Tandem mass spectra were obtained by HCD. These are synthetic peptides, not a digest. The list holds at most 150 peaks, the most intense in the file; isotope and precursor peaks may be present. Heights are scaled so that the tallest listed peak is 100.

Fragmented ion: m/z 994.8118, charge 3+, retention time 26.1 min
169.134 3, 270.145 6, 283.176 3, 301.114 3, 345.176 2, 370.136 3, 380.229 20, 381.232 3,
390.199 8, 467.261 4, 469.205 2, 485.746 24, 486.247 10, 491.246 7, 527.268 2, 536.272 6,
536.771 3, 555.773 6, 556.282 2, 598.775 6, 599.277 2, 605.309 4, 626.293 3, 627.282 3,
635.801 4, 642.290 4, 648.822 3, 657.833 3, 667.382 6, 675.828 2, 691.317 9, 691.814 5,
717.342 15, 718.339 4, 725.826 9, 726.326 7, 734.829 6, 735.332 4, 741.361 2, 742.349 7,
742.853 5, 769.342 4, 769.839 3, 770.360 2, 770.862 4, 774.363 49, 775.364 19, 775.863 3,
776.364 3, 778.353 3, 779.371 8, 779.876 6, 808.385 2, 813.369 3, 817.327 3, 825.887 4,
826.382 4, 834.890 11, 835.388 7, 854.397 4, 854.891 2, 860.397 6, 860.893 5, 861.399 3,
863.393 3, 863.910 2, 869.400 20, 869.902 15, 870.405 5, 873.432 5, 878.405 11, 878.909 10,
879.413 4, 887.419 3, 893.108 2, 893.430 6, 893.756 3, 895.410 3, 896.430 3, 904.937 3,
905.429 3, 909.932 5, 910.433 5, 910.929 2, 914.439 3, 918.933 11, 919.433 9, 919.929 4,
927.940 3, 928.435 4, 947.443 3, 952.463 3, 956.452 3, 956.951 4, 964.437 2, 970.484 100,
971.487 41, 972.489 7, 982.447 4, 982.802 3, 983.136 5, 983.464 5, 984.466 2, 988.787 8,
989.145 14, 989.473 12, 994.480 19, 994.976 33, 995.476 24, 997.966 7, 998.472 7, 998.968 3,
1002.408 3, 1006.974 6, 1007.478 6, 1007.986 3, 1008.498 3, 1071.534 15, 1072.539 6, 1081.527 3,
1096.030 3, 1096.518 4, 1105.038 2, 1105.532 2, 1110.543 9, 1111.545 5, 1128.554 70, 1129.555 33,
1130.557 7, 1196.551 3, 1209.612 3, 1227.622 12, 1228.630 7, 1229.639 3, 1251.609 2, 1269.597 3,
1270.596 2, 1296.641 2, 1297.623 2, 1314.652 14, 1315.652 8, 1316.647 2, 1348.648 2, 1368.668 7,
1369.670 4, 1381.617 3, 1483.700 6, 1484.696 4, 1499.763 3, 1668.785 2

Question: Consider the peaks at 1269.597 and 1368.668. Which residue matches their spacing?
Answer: The peaks are 99.071 apart, matching valine (V) with residue mass 99.068.

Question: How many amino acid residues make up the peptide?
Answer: 31 residues in total.

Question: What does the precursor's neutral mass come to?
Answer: 2981.414 Da, obtained as 3 × (m/z − 1.00728).

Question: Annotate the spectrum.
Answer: 390.20: y4; 491.25: y5; 717.34: y7; 774.36: y8; 873.43: y9; 970.48: y10; 485.75: y10(2+); 1071.53: y11; 536.27: y11(2+); 1128.55: y12; 1227.62: y13; 1314.65: y14; 657.83: y14(2+); 667.38: b7; 1269.60: b13; 1368.67: b14; 1483.70: b15; 742.35: b15(2+); 770.86: b16(2+); 1668.79: b17; 834.89: b17(2+); 878.41: b18(2+); 927.94: b19(2+); 956.45: b20(2+); 1006.97: b21(2+); 1105.04: b23(2+); 527.27: y11-H2O(2+); 1110.54: y12-H2O; 555.77: y12-H2O(2+); 1209.61: y13-H2O; 605.31: y13-H2O(2+); 1296.64: y14-H2O; 1297.62: y14-NH3; 648.82: y14-H2O(2+); 741.36: y16-H2O(2+); 270.15: b3-H2O; 626.29: b13-H2O(2+); 675.83: b14-H2O(2+); 825.89: b17-H2O(2+); 826.38: b17-NH3(2+); 869.40: b18-H2O(2+); 918.93: b19-H2O(2+); 947.44: b20-H2O(2+); 997.97: b21-H2O(2+); 1096.03: b23-H2O(2+); 989.15: p-NH3(3+); 283.18: int. PGK; 301.11: int. DGQ; 345.18: int. SVGT; 380.23: int. PPGK; 381.23: int. PPGK 13C; 486.25: y10(2+) 13C; 536.77: y11(2+) 13C; 718.34: y7 13C; 742.85: b15(2+) 13C; 775.36: y8 13C; 776.36: y8 13C2; 835.39: b17(2+) 13C; 869.90: b18-H2O(2+) 13C; 870.41: b18-H2O(2+) 13C2; 878.91: b18(2+) 13C; 879.41: b18(2+) 13C2; 919.43: b19-H2O(2+) 13C; 919.93: b19-H2O(2+) 13C2; 928.44: b19(2+) 13C; 956.95: b20(2+) 13C; 971.49: y10 13C; 972.49: y10 13C2; 989.47: p-NH3(3+) 13C; 998.47: b21-H2O(2+) 13C; 998.97: b21-H2O(2+) 13C2; 1007.48: b21(2+) 13C; 1007.99: b21(2+) 13C2; 1072.54: y11 13C; 1105.53: b23(2+) 13C; 1111.55: y12-H2O 13C; 1129.56: y12 13C; 1130.56: y12 13C2; 1228.63: y13 13C; 1229.64: y13 13C2; 1270.60: b13 13C; 1315.65: y14 13C; 1316.65: y14 13C2; 1369.67: b14 13C; 1484.70: b15 13C

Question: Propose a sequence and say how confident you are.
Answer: LSSPPGKPEDSSSVDGQSVGTPVGPETGGEK
ID confidence: 0.98

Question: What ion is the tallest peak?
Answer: m/z 970.484 is y10: the last 10 residues (PVGPETGGEK), charge 1+.

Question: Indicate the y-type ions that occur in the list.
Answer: y4, y5, y7, y8, y9, y10, y11, y12, y13 and y14.